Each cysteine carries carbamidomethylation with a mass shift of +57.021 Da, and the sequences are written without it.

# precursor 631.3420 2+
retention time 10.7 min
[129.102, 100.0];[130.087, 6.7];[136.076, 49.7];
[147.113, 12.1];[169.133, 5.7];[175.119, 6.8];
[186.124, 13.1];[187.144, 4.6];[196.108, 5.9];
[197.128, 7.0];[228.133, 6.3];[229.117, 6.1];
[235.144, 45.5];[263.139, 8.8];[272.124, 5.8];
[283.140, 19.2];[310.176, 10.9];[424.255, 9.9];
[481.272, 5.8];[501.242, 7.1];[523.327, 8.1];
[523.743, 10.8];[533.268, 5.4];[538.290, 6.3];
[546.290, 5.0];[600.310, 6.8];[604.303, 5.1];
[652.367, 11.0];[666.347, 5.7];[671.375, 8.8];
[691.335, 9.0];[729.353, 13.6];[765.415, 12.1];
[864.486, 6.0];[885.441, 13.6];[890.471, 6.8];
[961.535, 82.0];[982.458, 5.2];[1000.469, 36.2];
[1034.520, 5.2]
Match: DGKPVVQVEYK (0.99)
Modified residues: none; Precursor mass error: -1.5 ppm; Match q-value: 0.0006; Taxon: Saccharomyces cerevisiae; Measured neutral mass: 1260.669 Da
Peak assignments:
[129.102, 100.0] = y1-H2O;[130.087, 6.7] = y1-NH3;[136.076, 49.7] = Imm-Y;
[147.113, 12.1] = y1;[169.133, 5.7] = ?;[175.119, 6.8] = ?;
[186.124, 13.1] = ?;[187.144, 4.6] = ?;[196.108, 5.9] = ?;
[197.128, 7.0] = ?;[228.133, 6.3] = ?;[229.117, 6.1] = ?;
[235.144, 45.5] = ?;[263.139, 8.8] = ?;[272.124, 5.8] = ?;
[283.140, 19.2] = b3-H2O;[310.176, 10.9] = y2;[424.255, 9.9] = internal-PVVQ;
[481.272, 5.8] = y8^2+;[501.242, 7.1] = ?;[523.327, 8.1] = internal-PVVQV;
[523.743, 10.8] = ?;[533.268, 5.4] = ?;[538.290, 6.3] = y4;
[546.290, 5.0] = ?;[600.310, 6.8] = ?;[604.303, 5.1] = ?;
[652.367, 11.0] = internal-PVVQVE;[666.347, 5.7] = y5;[671.375, 8.8] = ?;
[691.335, 9.0] = ?;[729.353, 13.6] = ?;[765.415, 12.1] = y6;
[864.486, 6.0] = y7;[885.441, 13.6] = ?;[890.471, 6.8] = ?;
[961.535, 82.0] = y8;[982.458, 5.2] = ?;[1000.469, 36.2] = ?;
[1034.520, 5.2] = ?

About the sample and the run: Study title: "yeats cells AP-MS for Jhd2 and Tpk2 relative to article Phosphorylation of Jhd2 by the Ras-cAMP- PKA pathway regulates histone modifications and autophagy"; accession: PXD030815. The origin of the sample is Saccharomyces cerevisiae. The study asks how glucose availability, via the Ras-cAMP-PKA pathway, regulates histone H3K4 trimethylation through phosphorylation of the demethylase Jhd2 by the PKA subunit Tpk2. Affinity purification-mass spectrometry of tagged Jhd2 and Tpk2 from yeast was used to find interacting proteins and to map Jhd2 phosphorylation sites (S321, S340). Yeast grown in YPD to OD600 1.0; bead-beater lysis; anti-FLAG or IgG bead pull-down of tagged bait; on-bead reduction, alkylation, trypsin digestion; C18 desalting; nanoLC (PepMap C18, 70 min gradient) on Q Exactive HF, DDA; Proteome Discoverer search with phosphosites. Sample conditions: material: affinity-purified protein complexes from cell lysate; medium: YPD rich medium; time: grown to OD600 1.0; extract: anti-FLAG or IgG bead affinity purification, on-bead trypsin digest. The protease here was trypsin. How were the spectra acquired? On Q Exactive HF, using HCD.